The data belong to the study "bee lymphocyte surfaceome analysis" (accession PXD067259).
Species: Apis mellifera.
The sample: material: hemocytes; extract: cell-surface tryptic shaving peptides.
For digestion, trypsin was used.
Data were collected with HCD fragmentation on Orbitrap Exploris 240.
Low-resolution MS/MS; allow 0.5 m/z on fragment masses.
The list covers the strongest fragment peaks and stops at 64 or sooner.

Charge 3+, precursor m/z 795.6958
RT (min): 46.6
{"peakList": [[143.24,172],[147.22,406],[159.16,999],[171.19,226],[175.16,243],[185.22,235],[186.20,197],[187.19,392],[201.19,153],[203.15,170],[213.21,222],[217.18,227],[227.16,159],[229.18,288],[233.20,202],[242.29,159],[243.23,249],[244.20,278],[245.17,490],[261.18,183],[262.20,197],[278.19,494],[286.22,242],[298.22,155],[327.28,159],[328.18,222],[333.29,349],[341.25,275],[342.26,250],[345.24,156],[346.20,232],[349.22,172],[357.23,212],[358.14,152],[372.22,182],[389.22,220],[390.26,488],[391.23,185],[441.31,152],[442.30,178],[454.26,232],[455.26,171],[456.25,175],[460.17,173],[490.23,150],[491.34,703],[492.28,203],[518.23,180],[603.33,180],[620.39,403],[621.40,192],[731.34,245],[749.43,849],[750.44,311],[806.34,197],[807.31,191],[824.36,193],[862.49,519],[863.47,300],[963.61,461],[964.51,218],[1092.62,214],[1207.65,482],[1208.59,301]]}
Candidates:
- YNAGESDSLAGLDETIEETGWK (confident)
Modified residues: none
Elemental formula: C102H153N25O41
Precursor error: -0.0 ppm
Share of listed intensity explained: 54%
Taxon: Apis mellifera
Residues whose order the peaks leave open: Y1-N2, G4-S8, L9-L12
Explained peaks:
147.22 → y1
333.29 → y2
390.26 → y3
491.34 → y4
620.39 → y5
749.43 → y6
862.49 → y7
963.61 → y8
1092.62 → y9
1207.65 → y10
278.19 → b2
349.22 → b3
824.36 → b8
603.33 → y5-17
261.18 → b2-17
389.22 → b4-17
518.23 → b5-17
806.34 → b8-18
159.16 → imm. W
391.23 → y3 M+1
492.28 → y4 M+1
621.40 → y5 M+1
750.44 → y6 M+1
863.47 → y7 M+1
964.51 → y8 M+1
1208.59 → y10 M+1